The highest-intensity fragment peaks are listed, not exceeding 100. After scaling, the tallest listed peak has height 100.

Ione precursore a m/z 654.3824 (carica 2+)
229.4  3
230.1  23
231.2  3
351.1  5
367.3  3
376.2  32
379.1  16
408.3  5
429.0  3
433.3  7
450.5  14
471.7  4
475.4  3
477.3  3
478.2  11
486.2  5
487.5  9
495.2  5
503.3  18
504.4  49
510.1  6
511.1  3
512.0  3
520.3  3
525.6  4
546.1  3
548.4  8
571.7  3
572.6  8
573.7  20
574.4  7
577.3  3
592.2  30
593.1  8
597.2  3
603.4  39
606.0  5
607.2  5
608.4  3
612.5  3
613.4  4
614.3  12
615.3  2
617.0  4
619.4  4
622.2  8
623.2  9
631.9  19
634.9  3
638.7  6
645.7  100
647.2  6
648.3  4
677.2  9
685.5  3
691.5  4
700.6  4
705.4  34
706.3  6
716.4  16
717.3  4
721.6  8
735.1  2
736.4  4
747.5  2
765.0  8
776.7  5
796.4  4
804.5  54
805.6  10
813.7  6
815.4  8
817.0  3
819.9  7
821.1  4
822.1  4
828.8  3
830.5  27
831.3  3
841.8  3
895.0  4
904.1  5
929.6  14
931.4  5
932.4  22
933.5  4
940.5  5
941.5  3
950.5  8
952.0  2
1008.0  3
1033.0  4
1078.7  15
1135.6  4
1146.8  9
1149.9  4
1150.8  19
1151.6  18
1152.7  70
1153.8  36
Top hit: (+229.16)-C(+45.99)VNLVQK(+229.16)
ID confidence: 99%
Precursor error: -0.3 ppm
Matched intensity: 45%
Bond coverage: 6 of 6
Organism: Homo sapiens
Neutral mass: 1306.750 Da
Order not fixed by the main ion series: none
Matched peaks:
  351.1 a1
  376.2 y1
  379.1 b1
  478.2 b2
  504.4 y2
  592.2 b3
  593.1 b3 iso1
  603.4 y3
  645.7 precursor-H2O++
  705.4 b4
  706.3 b4 iso1
  716.4 y4
  717.3 y4 iso1
  804.5 b5
  805.6 b5 iso1
  830.5 y5
  831.3 y5 iso1
  929.6 y6
  932.4 b6
  933.5 b6 iso1

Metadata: The biological source of the sample is Homo sapiens. Experimental condition: material: decellularised tumour scaffold; clinical group: myxoid liposarcoma. The proteins were cleaved with trypsin. Note that the data were acquired on Orbitrap Fusion with CID fragmentation. Expect fragment mass errors of up to 0.5 m/z.